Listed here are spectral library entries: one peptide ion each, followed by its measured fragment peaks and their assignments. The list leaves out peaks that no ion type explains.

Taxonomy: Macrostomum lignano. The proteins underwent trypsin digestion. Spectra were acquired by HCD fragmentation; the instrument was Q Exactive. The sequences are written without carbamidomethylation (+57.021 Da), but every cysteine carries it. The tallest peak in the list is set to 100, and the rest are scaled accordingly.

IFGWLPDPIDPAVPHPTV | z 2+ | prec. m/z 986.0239
110.0717(21) "immonium H"
120.0811(43) "immonium F"
159.0918(100) "immonium W"
169.0975(10) "internal-PA"
171.1128(6) "internal-AV"
183.1496(19) "internal-LP-CO"
185.0919(7) "internal-PD-CO"
199.1077(15) "internal-PT"
205.0972(7) "internal-FG"
207.1243(14) "internal-PH-CO"
211.1445(12) "internal-LP"
213.0874(19) "internal-PD"
216.1136(27) "internal-GW-CO"
233.1649(46) "a(2)"
235.1191(86) "internal-PH"
244.1082(55) "internal-GW"
261.1600(39) "b(2)"
268.1659(14) "internal-PAV"
298.1757(7) "y(3)-H2O"
300.1715(8) "b(3)-H2O"
310.1391(7) "internal-PDP"
316.1866(81) "y(3)"
318.1811(52) "b(3)"
326.1710(41) "internal-LPD"
357.1920(35) "internal-GWL"
391.1764(75) "internal-FGW"
423.2215(11) "internal-LPDP"
435.2337(6) "y(4)-H2O"
476.2660(64) "a(4)"
502.2776(21) "internal-PAVPH"
504.2609(48) "b(4)"
532.2875(6) "y(5)-H2O"
538.2511(30) "internal-PDPID"
550.2986(81) "y(5)"
571.8138(9) "y(11)++"
589.3512(10) "a(5)"
593.3310(11) "internal-PIDPAV"
617.3456(15) "b(5)"
649.3675(6) "y(6)"
817.4573(51) "y(8)"
827.4393(7) "y(15)++"
932.4857(8) "y(9)"
1142.6190(18) "y(11)"
1354.6945(13) "y(13)"
Posterior probability: 99%